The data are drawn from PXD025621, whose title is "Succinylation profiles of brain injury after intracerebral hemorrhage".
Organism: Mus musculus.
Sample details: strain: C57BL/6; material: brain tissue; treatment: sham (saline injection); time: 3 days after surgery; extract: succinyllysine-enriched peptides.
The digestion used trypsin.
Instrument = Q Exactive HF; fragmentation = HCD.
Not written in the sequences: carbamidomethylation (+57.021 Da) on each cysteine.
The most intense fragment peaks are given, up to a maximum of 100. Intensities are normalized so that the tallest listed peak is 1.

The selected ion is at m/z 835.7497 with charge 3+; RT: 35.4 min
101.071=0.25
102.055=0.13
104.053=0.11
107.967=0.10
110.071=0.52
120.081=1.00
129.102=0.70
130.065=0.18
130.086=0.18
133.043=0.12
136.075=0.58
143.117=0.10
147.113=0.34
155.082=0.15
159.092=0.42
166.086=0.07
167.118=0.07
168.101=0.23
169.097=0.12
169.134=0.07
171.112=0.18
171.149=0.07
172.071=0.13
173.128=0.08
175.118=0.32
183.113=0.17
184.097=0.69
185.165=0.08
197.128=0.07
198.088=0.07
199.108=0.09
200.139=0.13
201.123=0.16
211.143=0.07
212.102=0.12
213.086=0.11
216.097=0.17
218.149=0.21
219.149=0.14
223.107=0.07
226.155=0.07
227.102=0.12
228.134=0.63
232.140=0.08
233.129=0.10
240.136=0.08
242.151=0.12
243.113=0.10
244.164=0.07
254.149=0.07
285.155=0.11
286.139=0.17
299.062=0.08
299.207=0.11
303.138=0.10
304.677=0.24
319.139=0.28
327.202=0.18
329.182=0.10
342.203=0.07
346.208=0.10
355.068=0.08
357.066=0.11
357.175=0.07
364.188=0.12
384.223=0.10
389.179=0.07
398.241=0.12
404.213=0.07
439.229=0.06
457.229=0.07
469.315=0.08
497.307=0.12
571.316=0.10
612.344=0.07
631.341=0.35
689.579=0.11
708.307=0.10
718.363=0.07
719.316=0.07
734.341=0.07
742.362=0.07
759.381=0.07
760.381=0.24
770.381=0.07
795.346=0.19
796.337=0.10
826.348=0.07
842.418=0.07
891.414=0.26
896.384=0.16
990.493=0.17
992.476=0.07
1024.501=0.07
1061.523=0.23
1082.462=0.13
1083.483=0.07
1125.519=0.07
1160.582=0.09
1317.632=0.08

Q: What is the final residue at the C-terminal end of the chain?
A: Residue: lysine (K).

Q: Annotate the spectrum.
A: 147.113 y1, 218.149 y2, 346.208 y3, 631.341 y5, 760.381 y6, 891.414 y7, 990.493 y8, 1061.523 y9, 228.134 b3, 327.202 b4, 384.223 b5, 497.307 b6, 129.102 y1-H2O, 130.086 y1-NH3, 201.123 y2-NH3, 329.182 y3-NH3, 101.071 a2, 200.139 a3, 299.207 a4, 469.315 a6, 286.139 int. GID, 342.203 int. IDL, 102.055 imm E, 104.053 imm M, 133.043 imm C(cam)

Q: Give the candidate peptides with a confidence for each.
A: GAVVGIDLGTTNSCVAVMEGK(+100.02)QAK
ID confidence: near certain

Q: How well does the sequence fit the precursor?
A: Calculated m/z: 835.7490; error: +0.9 ppm.

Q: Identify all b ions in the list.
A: b3, b4, b5 and b6.

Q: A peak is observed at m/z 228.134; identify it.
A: You are looking at b3 at m/z 228.134, which corresponds to the first 3 residues (GAV), charge 1+.

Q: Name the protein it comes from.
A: Stress-70 protein, mitochondrial (Hspa9, P38647), residues 53 to 76.